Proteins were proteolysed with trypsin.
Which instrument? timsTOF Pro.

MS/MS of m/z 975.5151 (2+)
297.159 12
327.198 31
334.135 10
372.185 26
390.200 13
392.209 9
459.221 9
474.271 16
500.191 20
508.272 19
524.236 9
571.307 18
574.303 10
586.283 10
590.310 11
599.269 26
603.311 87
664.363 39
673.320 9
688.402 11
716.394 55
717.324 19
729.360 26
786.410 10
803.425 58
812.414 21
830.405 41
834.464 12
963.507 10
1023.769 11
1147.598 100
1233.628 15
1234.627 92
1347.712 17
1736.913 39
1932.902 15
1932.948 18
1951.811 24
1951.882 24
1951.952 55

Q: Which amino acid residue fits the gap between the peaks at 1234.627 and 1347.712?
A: A difference of 113.085 is observed; it matches leucine or isoleucine (L/I), residue mass 113.084.

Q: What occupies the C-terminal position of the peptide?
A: Lysine, written K.

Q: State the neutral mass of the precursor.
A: Mass (neutral) 1949.016 Da, computed as (m/z − 1.00728) × 2.

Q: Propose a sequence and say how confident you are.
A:
#1 NVIFEISPSEAVGVFDVK (0.99)

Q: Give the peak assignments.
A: y4 508.272, y6 664.363, y8 834.464, y9 963.507, y11 1147.598, y11^2 574.303, y12 1234.627, y13 1347.712, y15^2 812.414, y16 1736.913, b3 327.198, b4 474.271, b5 603.311, b6 716.394, b7 803.425, y5-NH3 590.310, b5-NH3 586.283, b7-NH3 786.410, a6 688.402, IFE internal 390.200